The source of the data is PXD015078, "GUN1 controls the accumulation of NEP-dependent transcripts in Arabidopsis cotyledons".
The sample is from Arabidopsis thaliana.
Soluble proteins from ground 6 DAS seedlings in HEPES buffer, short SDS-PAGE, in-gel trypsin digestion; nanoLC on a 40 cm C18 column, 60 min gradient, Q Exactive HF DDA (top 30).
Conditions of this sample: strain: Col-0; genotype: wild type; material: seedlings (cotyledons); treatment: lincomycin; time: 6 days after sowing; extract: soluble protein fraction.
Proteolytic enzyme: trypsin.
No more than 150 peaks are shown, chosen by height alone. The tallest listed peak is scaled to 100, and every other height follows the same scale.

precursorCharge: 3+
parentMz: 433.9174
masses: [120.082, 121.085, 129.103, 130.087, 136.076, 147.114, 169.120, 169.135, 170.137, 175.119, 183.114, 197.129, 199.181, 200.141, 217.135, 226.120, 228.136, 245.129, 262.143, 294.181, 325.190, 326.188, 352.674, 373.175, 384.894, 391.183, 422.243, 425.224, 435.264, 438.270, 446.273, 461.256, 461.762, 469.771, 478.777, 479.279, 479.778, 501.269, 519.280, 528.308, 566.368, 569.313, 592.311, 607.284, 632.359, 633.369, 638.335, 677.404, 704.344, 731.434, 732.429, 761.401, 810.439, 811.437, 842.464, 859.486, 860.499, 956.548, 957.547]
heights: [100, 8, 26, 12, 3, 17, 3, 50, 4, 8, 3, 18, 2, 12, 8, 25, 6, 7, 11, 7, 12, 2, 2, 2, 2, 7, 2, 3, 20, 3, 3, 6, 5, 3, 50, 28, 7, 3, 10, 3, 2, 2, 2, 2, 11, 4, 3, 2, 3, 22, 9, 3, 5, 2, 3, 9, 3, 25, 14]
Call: FPVPQVIKEDK
Confidence in the match: 0.99
Not ruled out: nothing close
Mods: none
Molecular formula: C61H98N14O17
Monoisotopic mass: 1298.7234 Da
Measured neutral mass: 1298.730 Da
Peak labels:
120.082 immonium F
121.085 immonium F M+1
129.103 y1-18
130.087 y1-17
147.114 y1
169.135 internal PV-28
170.137 internal PV-28 M+1
197.129 internal PV
200.141 internal QV-28
217.135 a2
226.120 internal PQ
228.136 internal QV
245.129 b2
262.143 y2
294.181 internal PVP
325.190 internal VPQ
326.188 b3-18
373.175 y3-18
384.894 y10(3+)
391.183 y3
422.243 internal PVPQ
438.270 internal PQVI
446.273 b8-18(2+)
469.771 y8-18(2+)
478.777 y8(2+)
479.279 y8(2+) M+1
479.778 y8(2+) M+2
501.269 y4-18
519.280 y4
528.308 y9(2+)
566.368 internal PQVIK
569.313 b5
632.359 y5
731.434 y6
842.464 y7-17
859.486 y7
956.548 y8
957.547 y8 M+1